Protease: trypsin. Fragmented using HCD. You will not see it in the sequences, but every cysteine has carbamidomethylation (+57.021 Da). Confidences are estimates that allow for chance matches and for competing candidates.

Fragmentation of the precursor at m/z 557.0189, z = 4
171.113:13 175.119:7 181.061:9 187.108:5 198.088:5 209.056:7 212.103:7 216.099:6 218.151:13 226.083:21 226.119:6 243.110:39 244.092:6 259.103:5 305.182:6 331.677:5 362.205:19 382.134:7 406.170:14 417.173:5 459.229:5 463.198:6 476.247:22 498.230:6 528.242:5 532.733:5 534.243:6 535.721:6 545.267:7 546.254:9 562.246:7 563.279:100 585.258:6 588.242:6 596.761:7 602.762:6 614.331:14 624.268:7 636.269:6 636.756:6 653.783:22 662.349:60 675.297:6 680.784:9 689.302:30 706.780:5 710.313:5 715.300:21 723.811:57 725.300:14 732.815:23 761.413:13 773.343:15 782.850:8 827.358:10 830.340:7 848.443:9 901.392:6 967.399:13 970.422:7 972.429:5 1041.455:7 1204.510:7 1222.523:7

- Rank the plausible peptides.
  1) NQYASEHHPQNASVVSNGSAK [probable]

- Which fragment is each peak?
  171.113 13 unknown
175.119 7 unknown
181.061 9 unknown
187.108 5 internal SV
198.088 5 internal GSA-H2O
209.056 7 unknown
212.103 7 unknown
216.099 6 internal GSA
218.151 13 y2
226.083 21 b2-NH3
226.119 6 internal PQ
243.110 39 b2
244.092 6 unknown
259.103 5 internal SNG
305.182 6 y3
331.677 5 y7 2+
362.205 19 y4
382.134 7 unknown
406.170 14 b3
417.173 5 unknown
459.229 5 unknown
463.198 6 unknown
476.247 22 y5
498.230 6 internal PQNAS
528.242 5 unknown
532.733 5 b9 2+
534.243 6 unknown
535.721 6 unknown
545.267 7 y6-H2O
546.254 9 y6-NH3
562.246 7 unknown
563.279 100 y6
585.258 6 unknown
588.242 6 b10-NH3 2+
596.761 7 b10 2+
602.762 6 unknown
614.331 14 unknown
624.268 7 unknown
636.269 6 unknown
636.756 6 unknown
653.783 22 b11 2+
662.349 60 y7
675.297 6 unknown
680.784 9 b12-NH3 2+
689.302 30 b12 2+
706.780 5 unknown
710.313 5 unknown
715.300 21 unknown
723.811 57 b13-H2O 2+
725.300 14 unknown
732.815 23 b13 2+
761.413 13 y8
773.343 15 b14-H2O 2+
782.850 8 unknown
827.358 10 unknown
830.340 7 b7
848.443 9 y9
901.392 6 unknown
967.399 13 b8
970.422 7 unknown
972.429 5 unknown
1041.455 7 unknown
1204.510 7 unknown
1222.523 7 unknown